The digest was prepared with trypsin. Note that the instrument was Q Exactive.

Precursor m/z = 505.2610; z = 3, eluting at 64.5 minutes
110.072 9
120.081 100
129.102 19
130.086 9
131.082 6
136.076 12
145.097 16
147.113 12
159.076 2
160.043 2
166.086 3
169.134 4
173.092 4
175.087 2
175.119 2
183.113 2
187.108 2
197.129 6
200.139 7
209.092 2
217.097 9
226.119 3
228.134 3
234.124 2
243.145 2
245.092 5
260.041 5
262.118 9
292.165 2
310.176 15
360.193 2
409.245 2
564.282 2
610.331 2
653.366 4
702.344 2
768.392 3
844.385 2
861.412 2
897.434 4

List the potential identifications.
FNINKEDFPVYK
Confidence in the match: 99%
Other contenders: none

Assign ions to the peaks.
- y1, 147.113
- y2, 310.176
- y3, 409.245
- y5, 653.366
- y6, 768.392
- y7, 897.434
- b2, 262.118
- b7, 861.412
- y1-H2O, 129.102
- y1-NH3, 130.086
- y2-H2O, 292.165
- b2-NH3, 245.092
- b7-NH3, 844.385
- a2, 234.124
- int. PV-CO, 169.134
- int. PV, 197.129
- int. NI-CO, 200.139
- int. NI, 228.134
- int. NK, 243.145
- int. PVY, 360.193
- immonium F, 120.081
- immonium Y, 136.076

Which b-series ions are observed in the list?
b2 and b7.

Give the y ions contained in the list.
y1, y2, y3, y5, y6 and y7.

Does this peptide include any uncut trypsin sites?
After K5; 1 in total.